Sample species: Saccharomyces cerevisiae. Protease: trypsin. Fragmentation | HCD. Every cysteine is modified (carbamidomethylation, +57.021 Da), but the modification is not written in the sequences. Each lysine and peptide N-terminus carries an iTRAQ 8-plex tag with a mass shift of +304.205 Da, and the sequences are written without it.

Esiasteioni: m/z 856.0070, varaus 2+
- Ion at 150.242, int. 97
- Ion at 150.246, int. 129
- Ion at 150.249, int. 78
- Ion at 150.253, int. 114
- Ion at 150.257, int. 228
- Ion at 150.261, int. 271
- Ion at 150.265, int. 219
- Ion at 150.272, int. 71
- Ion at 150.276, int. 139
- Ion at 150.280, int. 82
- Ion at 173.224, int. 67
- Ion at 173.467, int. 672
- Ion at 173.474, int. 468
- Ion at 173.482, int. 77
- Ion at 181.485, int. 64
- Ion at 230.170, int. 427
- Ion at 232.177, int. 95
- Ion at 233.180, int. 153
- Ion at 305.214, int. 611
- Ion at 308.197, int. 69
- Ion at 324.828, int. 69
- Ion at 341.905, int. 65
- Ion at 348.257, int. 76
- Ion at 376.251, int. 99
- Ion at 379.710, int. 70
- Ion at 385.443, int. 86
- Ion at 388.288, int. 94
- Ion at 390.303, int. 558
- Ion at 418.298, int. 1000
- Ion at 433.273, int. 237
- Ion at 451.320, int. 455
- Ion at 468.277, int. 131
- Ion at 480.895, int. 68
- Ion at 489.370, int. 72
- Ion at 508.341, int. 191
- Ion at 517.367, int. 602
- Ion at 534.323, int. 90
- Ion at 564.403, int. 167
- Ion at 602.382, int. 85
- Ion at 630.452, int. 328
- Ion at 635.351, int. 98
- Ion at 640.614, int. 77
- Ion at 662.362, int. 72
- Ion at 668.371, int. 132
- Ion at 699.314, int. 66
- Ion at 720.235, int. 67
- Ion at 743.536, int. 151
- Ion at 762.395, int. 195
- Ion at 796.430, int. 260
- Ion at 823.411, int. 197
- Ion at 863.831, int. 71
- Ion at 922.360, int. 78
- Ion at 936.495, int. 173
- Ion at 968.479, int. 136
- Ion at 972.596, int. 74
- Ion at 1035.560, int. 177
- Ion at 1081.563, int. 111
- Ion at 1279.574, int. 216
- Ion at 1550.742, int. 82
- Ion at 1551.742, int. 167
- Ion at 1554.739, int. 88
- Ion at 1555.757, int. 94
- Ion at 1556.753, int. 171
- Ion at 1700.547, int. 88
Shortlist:
1. LVIIGDGACGK [0.50]
2. IVILGDGACGK [0.50]
These differ only by I and L, which have the same mass.
Measured neutral mass: 1709.999 Da
Labelled peaks for the first candidate: 305.214 tag ion | 390.303 a(1) | 418.298 b(1) | 451.320 y(1) | 489.370 a(2) | 508.341 y(2) | 517.367 b(2) | 630.452 b(3) | 668.371 y(3) | 743.536 b(4) | 796.430 y(5) | 968.479 y(7) | 1081.563 y(8)